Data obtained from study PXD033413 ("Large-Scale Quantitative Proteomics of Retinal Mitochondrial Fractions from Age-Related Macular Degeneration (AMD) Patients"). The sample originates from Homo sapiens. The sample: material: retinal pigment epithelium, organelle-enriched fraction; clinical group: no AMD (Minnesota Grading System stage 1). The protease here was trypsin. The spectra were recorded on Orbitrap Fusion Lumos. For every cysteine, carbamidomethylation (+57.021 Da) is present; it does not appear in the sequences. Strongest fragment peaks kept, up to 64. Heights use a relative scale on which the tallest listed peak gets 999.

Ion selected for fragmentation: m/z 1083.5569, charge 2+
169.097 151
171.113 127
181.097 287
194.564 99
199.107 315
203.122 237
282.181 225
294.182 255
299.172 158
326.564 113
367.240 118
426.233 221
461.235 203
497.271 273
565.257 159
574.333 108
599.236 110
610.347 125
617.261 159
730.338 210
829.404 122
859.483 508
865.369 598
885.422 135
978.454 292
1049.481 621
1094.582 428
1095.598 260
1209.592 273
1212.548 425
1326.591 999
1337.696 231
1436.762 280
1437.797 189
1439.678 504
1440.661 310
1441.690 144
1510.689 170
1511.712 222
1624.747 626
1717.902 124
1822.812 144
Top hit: EGFDPAIVKDPLFYLDAQK, 90%
Share of listed intensity explained: 24%
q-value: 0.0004
Source protein: Long-chain fatty acid transport protein 4 (SLC27A4, Q6P1M0)
Residues: 604-622
Taxon: Homo sapiens
Measured neutral mass: 2165.099 Da
Stretches of unproven order: E1-D4, P5-A6, P11-L15, D16-K19
Fragment assignments: 282.18 [int(PAI)] | 461.24 [y4] | 599.24 [b6-H2O] | 617.26 [b6] | 730.34 [b7] | 829.40 [b8] | 859.48 [y15^2] | 1094.58 [y9] | 1209.59 [y10] | 1337.70 [y11] | 1436.76 [y12]
Likely also present: MVPTINAINYALGNEMVCR [z=2] - 565.26 [y4] | 1049.48 [y9] | 1212.55 [y10] | 1326.59 [y11] | 1439.68 [y12] | 1624.75 [y14]